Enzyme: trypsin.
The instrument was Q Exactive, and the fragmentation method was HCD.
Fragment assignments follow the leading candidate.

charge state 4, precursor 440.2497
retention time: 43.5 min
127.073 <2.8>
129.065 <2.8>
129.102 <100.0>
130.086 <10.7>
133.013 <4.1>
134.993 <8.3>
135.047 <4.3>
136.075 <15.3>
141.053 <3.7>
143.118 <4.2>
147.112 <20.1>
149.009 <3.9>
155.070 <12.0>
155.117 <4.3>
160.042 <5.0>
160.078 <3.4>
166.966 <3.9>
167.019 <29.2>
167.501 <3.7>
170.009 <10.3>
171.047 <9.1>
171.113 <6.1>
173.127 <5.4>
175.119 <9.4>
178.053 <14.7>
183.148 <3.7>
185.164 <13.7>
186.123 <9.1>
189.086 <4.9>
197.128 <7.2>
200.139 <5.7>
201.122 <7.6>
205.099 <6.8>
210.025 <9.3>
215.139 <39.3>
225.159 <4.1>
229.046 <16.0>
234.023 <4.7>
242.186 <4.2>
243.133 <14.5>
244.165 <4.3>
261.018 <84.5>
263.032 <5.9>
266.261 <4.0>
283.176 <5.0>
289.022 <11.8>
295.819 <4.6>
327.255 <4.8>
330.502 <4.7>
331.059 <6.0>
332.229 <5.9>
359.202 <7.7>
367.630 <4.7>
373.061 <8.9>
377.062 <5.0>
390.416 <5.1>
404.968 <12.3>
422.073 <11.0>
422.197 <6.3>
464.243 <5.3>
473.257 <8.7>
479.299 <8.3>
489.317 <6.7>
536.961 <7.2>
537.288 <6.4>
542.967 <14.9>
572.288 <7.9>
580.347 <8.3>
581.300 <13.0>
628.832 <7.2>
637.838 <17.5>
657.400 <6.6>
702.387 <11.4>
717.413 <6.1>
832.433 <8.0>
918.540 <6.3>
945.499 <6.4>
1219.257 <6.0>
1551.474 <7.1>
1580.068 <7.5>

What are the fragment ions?
y1 (147.112) | y3 (332.229) | y4 (479.299) | y5 (580.347) | y6 (717.413) | y6^2+ (359.202) | y7 (832.433) | y8 (945.499) | y8^2+ (473.257) | y10^2+ (581.300) | y11^2+ (637.838) | b2 (243.133) | y1-H2O (129.102) | y1-NH3 (130.086) | y10-H2O^2+ (572.288) | y11-H2O^2+ (628.832) | a2 (215.139)

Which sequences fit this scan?
1) LEIKLSELDHTFGKK (high, 99%)

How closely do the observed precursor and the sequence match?
Taking 440.2504 as the calculated m/z, the error equals -1.5 ppm.

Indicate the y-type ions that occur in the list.
y1, y3, y4, y5, y6, y7, y8, y10 and y11.

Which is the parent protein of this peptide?
S5 DRBM domain-containing protein (At1g64880, A0A178WD24), residues 313 to 327 (not unique: other genes encoding it, 2).